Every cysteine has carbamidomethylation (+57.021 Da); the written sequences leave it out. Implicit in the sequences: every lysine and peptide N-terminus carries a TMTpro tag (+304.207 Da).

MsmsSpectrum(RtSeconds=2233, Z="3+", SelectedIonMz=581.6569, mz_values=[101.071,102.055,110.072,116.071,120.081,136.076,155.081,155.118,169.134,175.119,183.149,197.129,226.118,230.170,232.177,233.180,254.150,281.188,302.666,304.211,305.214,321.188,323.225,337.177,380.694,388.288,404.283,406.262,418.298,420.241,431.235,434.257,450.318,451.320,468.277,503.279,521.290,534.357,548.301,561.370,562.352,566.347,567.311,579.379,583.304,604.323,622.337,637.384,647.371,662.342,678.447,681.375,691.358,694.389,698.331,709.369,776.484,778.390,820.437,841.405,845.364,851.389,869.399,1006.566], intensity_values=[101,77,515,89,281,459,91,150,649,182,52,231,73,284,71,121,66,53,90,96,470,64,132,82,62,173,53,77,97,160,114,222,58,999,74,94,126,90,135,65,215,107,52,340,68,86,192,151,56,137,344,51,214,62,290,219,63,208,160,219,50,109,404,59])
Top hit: ESTSCPVVQK (99%)
Calculated monoisotopic mass: 1741.9530 Da; Share of listed intensity explained: 42%; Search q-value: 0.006; Protein match: Nucleolar protein 11 (NOL11, Q9H8H0); Organism: Homo sapiens
Fragment ions: 451.320 is y1; 579.379 is y2; 678.447 is y3; 434.257 is b1; 521.290 is b2; 622.337 is b3; 709.369 is b4; 869.399 is b5; 561.370 is y2-18; 562.352 is y2-17; 503.279 is b2-18; 604.323 is b3-18; 691.358 is b4-18; 851.389 is b5-18; 406.262 is a1; 681.375 is a4; 841.405 is a5; 101.071 is imm Q; 102.055 is imm E; 305.214 is tag ion

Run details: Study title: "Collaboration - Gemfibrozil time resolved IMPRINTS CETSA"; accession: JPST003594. organism=Homo sapiens. Sample details: strain: PC3; fraction: 8. Digest: trypsin. The fragmentation method was HCD, and the measurements were made on Q Exactive.